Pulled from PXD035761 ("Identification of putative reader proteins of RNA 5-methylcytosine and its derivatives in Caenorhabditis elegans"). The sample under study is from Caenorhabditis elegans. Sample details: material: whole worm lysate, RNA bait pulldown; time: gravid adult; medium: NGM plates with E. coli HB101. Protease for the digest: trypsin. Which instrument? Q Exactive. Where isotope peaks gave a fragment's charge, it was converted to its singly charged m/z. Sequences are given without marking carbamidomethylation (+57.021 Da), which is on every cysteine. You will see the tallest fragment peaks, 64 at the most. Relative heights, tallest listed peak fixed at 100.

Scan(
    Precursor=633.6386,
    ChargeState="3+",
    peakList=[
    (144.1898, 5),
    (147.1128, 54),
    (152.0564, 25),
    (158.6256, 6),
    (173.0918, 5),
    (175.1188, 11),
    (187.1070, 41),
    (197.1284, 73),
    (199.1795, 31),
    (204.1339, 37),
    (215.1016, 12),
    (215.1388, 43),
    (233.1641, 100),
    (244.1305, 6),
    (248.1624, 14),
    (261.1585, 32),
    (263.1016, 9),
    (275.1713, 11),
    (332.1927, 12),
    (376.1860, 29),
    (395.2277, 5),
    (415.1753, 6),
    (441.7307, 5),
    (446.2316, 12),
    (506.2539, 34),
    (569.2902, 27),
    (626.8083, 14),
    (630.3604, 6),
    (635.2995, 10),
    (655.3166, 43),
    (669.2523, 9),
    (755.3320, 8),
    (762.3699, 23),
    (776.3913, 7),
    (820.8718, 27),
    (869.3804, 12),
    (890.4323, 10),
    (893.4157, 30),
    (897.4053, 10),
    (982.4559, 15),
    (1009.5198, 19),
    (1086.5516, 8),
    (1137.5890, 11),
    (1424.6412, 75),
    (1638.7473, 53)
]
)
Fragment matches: 233.1641 = a2 | 1424.6412 = y13 | 147.1128 = y1 | 1638.7473 = y15 | 655.3166 = y12^2 | 187.1070 = internal DV-CO | 506.2539 = y4-H2O | 261.1585 = b2 | 893.4157 = y16^2 | 376.1860 = b3 | 569.2902 = y10^2 | 762.3699 = y14^2 | 1009.5198 = y8 | 248.1624 = y2 | 626.8083 = y11^2 | 215.1016 = internal DV | 1137.5890 = y10 | 635.2995 = y5-H2O | 263.1016 = internal FD | 244.1305 = internal DK | 395.2277 = y3
Candidates, best first:
- IFDVDGN[+0.9840]GALDKEEFTK (confidence 0.99)
Mods: deamidation on N7 | Share of listed intensity explained: 62% | Cleavages seen: 11 of 16 | Protein match: Calcium uptake protein 1 homolog, mitochondrial (micu-1, Q95PZ2) | Observed mass: 1897.894 Da | Residues the ladder does not order: G8-A9, L10-E14